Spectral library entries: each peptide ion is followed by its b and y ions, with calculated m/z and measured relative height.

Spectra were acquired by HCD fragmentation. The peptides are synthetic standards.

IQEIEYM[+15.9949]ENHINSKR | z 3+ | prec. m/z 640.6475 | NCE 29
175.119 <18%> y1
242.150 <50%> b2
371.193 <24%> b3
390.246 <3%> y3
504.289 <18%> y4
572.780 <6%> y9++
617.373 <6%> y5
654.312 <38%> y10++
718.833 <44%> y11++
754.432 <6%> y6
775.375 <47%> y12++
776.383 <12%> b6
839.896 <100%> y13++
903.926 <18%> y14++

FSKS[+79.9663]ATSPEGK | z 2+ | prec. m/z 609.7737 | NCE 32
147.113 <19%> y1
204.134 <83%> y2
235.108 <14%> b2
333.177 <10%> y3
363.203 <29%> b3
430.230 <100%> y4
492.724 <51%> y9++
517.262 <48%> y5
536.240 <62%> y10++
618.309 <39%> y6
689.346 <39%> y7
789.318 <7%> b7
856.345 <35%> y8
1015.413 <8%> b9

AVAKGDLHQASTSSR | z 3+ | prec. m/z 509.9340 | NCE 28
171.113 <22%> b2
349.183 <4%> y3
368.683 <7%> y7++
396.722 <26%> b8++
437.212 <15%> y8++
450.231 <7%> y4
460.751 <44%> b9++
493.754 <52%> y9++
496.270 <19%> b10++
537.263 <30%> y5
542.293 <30%> b6
579.779 <44%> y11++
608.300 <56%> y6
643.826 <30%> y12++
655.377 <15%> b7
679.345 <100%> y13++
736.358 <41%> y7
792.436 <15%> b8

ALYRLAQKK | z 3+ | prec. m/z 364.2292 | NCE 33
147.113 <88%> y1
185.128 <20%> b2
275.208 <31%> y2
372.248 <5%> y6++
403.266 <4%> y3
453.780 <100%> y7++
474.303 <7%> y4
504.293 <53%> b4
510.322 <31%> y8++
587.388 <5%> y5
617.377 <21%> b5

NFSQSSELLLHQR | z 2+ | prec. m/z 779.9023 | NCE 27
175.119 <18%> y1
262.119 <69%> b2
303.178 <42%> y2
440.236 <77%> y3
564.241 <12%> b5
605.831 <13%> y10++
649.347 <73%> y11++
666.405 <39%> y5
722.881 <28%> y12++
908.531 <17%> y7
995.563 <39%> y8
1006.484 <13%> b9
1082.595 <100%> y9
1210.654 <34%> y10
1297.686 <76%> y11

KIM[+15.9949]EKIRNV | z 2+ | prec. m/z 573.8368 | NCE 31
242.186 <21%> b2
315.208 <3%> y5++
379.730 <3%> y6++
388.230 <31%> y3
389.222 <10%> b3
453.247 <74%> y7++
458.276 <23%> b7++
501.314 <51%> y4
509.789 <44%> y8++
515.297 <18%> b8++
518.264 <8%> b4
629.409 <56%> y5
646.359 <5%> b5
758.452 <79%> y6
759.443 <23%> b6
905.487 <100%> y7
1018.571 <48%> y8